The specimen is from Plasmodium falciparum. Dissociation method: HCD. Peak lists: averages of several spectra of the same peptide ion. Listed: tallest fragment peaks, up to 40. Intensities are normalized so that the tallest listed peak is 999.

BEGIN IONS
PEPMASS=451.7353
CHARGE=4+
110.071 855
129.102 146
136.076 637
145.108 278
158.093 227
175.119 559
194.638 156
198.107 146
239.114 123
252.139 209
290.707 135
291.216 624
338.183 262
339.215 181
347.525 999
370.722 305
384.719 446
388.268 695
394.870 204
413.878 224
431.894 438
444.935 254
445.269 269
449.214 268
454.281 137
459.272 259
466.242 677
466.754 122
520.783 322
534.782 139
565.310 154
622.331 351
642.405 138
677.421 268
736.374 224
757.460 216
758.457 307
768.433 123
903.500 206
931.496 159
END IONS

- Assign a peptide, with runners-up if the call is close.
  [iTRAQ4plex]-RPPLC[Carbamidomethyl]YHNGVQYR
Confidence in the match: very strong, 99%
Other candidates: none close

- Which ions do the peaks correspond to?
  y1 +R (175.119), y2 +Y (338.183), y3 +Q (466.242), y4 +V (565.310), y5 +G (622.331), y6 +N (736.374), b5 (768.433), b5 2+ (384.719), b6 +Y (931.496), b7 2+ +H (534.782), b8 3+ +N (394.870), b9 3+ +G (413.878), y1-NH3 (158.093), y3-NH3 (449.214), a6 (903.500), immonium H (110.071), immonium Y (136.076), tag ion (145.108)

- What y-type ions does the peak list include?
  y1, y2, y3, y4, y5 and y6.